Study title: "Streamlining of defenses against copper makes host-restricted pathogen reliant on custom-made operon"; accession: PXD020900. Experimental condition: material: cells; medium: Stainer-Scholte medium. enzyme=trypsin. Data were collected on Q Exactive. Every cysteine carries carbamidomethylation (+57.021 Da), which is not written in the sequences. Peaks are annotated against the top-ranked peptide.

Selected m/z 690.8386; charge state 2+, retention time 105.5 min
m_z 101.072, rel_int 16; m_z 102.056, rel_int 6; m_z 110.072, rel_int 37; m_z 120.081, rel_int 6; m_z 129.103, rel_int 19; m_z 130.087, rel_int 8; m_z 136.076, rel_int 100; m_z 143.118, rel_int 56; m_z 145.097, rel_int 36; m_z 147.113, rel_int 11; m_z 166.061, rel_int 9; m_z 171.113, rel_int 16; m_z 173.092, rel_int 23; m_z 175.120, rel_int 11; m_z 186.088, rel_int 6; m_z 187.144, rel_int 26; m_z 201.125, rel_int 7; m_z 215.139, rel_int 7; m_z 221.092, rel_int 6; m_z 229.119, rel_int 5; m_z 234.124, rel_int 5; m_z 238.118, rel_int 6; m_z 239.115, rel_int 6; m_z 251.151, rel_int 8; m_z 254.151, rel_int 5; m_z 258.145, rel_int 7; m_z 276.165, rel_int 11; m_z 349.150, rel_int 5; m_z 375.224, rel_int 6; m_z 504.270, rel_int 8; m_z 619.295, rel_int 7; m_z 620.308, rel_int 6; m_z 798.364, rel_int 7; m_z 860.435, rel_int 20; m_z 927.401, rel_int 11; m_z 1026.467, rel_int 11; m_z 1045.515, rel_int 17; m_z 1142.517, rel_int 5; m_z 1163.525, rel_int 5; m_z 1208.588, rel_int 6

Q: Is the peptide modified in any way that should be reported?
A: No, none to report.

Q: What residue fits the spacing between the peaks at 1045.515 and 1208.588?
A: The distance between the peaks is 163.073, which fits the residue mass of tyrosine (Y), 163.063.

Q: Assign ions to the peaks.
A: y1 (147.113); y3 (375.224); y4 (504.270); y5 (619.295); y8 (860.435); y10 (1045.515); y11 (1208.588); b2 (173.092); y1-H2O (129.103); y1-NH3 (130.087); y2-H2O (258.145); a2 (145.097); int GL-CO (143.118); int GL (171.113); int GQ (186.088); int EV-CO (201.125); int YG (221.092); int EV (229.119); int YGQ (349.150); immonium Q (101.072); immonium E (102.056); immonium Y (136.076)

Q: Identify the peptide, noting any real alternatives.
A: TAYGQGLADEVEK - 99%

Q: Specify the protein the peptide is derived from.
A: Receptor family ligand-binding protein (L490_1822, A0ABR4RCL6), residues 207 to 219.

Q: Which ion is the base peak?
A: The ion at m/z 136.076 is immonium Y, corresponding to the immonium ion of tyrosine.

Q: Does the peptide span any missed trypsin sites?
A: No missed cleavages.